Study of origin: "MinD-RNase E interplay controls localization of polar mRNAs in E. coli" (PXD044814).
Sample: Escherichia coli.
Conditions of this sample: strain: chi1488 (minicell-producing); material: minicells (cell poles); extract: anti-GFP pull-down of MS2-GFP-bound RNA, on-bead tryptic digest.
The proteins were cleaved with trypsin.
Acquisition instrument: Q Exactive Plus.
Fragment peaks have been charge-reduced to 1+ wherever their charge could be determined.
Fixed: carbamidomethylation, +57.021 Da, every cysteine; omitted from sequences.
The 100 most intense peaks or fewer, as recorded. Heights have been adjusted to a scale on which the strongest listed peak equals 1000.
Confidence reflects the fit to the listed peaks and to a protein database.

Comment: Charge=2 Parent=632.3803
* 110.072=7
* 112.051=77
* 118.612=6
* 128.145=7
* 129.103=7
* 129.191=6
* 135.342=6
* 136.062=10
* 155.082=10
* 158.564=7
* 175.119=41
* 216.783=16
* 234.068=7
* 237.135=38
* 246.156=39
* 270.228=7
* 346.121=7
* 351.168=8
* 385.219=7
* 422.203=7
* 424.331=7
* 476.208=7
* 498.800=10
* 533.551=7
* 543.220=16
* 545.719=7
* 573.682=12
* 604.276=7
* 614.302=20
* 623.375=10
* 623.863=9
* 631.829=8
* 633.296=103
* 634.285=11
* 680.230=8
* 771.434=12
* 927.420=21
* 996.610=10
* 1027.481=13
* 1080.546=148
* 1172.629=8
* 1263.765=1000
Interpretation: GPIPLPTRKER, good
PTMs: none; Elemental formula: C56H98N18O15; Precursor mass error: +0.1 ppm; Share of listed intensity explained: 5%; Backbone bonds with an ion: 3 of 10; Neutral mass: 1262.746 Da; Residues the ladder does not order: G1-P2, P4-E10
Assignments:
155.08 b2
175.12 y1
385.22 y6-17^2+
498.80 y8^2+
623.38 precursor-18^2+
623.86 precursor-17^2+
996.61 y8